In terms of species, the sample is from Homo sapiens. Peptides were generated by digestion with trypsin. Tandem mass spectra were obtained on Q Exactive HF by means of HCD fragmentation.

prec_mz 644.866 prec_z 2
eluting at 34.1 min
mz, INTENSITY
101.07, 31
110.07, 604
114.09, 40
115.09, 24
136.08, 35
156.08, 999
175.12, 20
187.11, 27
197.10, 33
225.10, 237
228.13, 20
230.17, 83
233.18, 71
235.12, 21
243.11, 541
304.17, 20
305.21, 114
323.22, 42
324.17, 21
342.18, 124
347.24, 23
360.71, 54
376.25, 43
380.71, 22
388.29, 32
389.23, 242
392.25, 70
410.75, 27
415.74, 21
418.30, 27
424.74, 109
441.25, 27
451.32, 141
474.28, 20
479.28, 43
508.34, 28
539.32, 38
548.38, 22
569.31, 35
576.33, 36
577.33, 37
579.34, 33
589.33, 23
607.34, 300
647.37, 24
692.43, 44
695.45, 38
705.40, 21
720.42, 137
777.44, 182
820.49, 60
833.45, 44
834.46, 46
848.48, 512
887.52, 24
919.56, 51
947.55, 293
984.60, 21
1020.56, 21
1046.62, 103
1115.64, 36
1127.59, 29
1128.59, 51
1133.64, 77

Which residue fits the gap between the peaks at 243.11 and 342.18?
The residue mass of valine (V) is 99.07, which matches the gap of 99.07.

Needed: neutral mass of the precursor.
Applying (m/z − 1.00728) × 2 yields 1287.717 Da.

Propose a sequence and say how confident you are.
1. (tmtpro)-SSQIGAVVSH - 99%

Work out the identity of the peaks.
imm(Q) (101.07) | imm(H) (110.07) | y1 (156.08) | VS internal (187.11) | y2-H2O (225.10) | GAV internal (228.13) | y2 (243.11) | whole tag (305.21) | y3-H2O (324.17) | y3 (342.18) | b1 (392.25) | y4 (441.25) | b2 (479.28) | y6 (569.31) | a3 (579.34) | b3-H2O (589.33) | b3 (607.34) | a4 (692.43) | b4 (720.42) | b5 (777.44) | a6 (820.49) | b6 (848.48) | a7 (919.56) | b7 (947.55) | b8 (1046.62) | b9-H2O (1115.64) | b9 (1133.64)

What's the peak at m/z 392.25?
At m/z 392.25 the ion is b1, which denotes the first residue (S), charge 1+.

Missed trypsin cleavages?
Missed sites: 0.

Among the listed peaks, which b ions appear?
b1, b2, b3, b4, b5, b6, b7, b8 and b9.